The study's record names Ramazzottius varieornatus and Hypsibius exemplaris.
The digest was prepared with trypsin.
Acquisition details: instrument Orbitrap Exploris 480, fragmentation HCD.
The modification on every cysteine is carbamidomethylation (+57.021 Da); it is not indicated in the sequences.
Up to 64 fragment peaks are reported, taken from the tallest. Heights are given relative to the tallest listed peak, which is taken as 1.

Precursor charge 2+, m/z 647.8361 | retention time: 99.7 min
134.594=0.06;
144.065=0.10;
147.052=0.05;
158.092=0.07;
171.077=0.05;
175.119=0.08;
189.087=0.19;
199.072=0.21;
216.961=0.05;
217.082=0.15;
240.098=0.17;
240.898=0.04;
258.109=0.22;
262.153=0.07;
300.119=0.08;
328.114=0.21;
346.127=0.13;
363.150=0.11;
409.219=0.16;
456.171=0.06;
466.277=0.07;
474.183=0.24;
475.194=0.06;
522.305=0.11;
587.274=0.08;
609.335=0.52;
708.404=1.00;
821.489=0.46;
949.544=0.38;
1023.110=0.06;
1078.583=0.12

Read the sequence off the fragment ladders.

The precursor, m/z 647.8361 with charge state 2+, has neutral mass 1293.658 Da.

For the y series, read from the C-terminus and start from water plus a proton (19.018):
y1 175.119: +156.101 = R
y2 262.153: +87.034 = S
y3 409.219: +147.066 = F
y4 522.305: +113.086 = L/I
y5 609.335: +87.030 = S
y6 708.404: +99.069 = V
y7 821.489: +113.085 = L/I
y8 949.544: +128.055 = Q
y9 1078.583: +129.039 = E
Subtracting the last y ion from MH+: 216.08 = a gap, perhaps D + T, or E + S

Start at 1.007 (a proton) and follow the b series from the N-terminus:
b2 217.082: +216.075 = a gap, perhaps D + T, or E + S
b3 346.127: +129.045 = E
b4 474.183: +128.056 = Q
b5 587.274: +113.091 = L/I

Combined: [216.075 Da]EQLVSLFSR. These steps give only the mass of each gap. Leu and Ile weigh the same, so both are written L.

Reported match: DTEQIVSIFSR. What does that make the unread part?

216.075 = DT (calculated 216.075)
Whole peptide: calculated 1293.656 Da, measured 1293.658.

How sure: high, 99%
Interpreted peaks:
  175.119 y1+
  262.153 y2+
  409.219 y3+
  522.305 y4+
  609.335 y5+
  708.404 y6+
  821.489 y7+
  949.544 y8+
  1078.583 y9+
  217.082 b2+
  346.127 b3+
  474.183 b4+
  587.274 b5+
  158.092 y1-NH3+
  466.277 y8-H2O++
  199.072 b2-H2O+
  328.114 b3-H2O+
  456.171 b4-H2O+
  189.087 a2+
  240.098 int(EQ-H2O)
  258.109 int(EQ)